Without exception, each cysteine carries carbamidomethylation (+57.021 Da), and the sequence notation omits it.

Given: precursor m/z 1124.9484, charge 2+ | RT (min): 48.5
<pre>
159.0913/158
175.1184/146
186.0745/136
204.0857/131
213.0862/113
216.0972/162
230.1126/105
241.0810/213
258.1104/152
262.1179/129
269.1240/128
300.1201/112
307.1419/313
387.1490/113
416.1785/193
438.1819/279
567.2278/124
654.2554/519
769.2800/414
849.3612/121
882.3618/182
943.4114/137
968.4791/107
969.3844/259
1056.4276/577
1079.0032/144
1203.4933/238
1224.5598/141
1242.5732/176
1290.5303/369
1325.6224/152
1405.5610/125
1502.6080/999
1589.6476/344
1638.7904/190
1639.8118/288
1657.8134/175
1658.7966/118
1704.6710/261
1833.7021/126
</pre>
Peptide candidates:
  ASQEEDSPDSFSSLDSEMCK: high, 99%
PTMs: only the fixed ones; Monoisotopic mass: 2247.8784 Da; Precursor mass error: +1.7 ppm; Share of listed intensity explained: 67%; Cleavages seen: 15 of 19; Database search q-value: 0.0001; From protein: Serine protease inhibitor Kazal-type 5 (SPINK5, Q9NQ38); Residues: 975-994; Protein's organism: Homo sapiens; Order not fixed by the main ion series: A1-E4, C19-K20
Marked peaks:
213.0862 PD internal
216.0972 SQ internal
269.1240 b(3)-H2O
300.1201 DSP internal
307.1419 y(2)
387.1490 QEE internal
416.1785 b(4)
438.1819 y(3)
567.2278 y(4)
654.2554 y(5)
769.2800 y(6)
882.3618 y(7)
969.3844 y(8)
1056.4276 y(9)
1203.4933 y(10)
1290.5303 y(11)
1405.5610 y(12)
1502.6080 y(13)
1589.6476 y(14)
1704.6710 y(15)
1833.7021 y(16)

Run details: Sample from Homo sapiens. Salivary proteins methanol/chloroform precipitated, FASP trypsin digestion, C18 desalting; nanoLC C18 (60 min 6-40% acetonitrile gradient) on Q Exactive Orbitrap, top-10 data-dependent acquisition, positive mode. Sample conditions: material: saliva. The enzyme used for digestion was trypsin. Instrument = Q Exactive; fragmentation = HCD.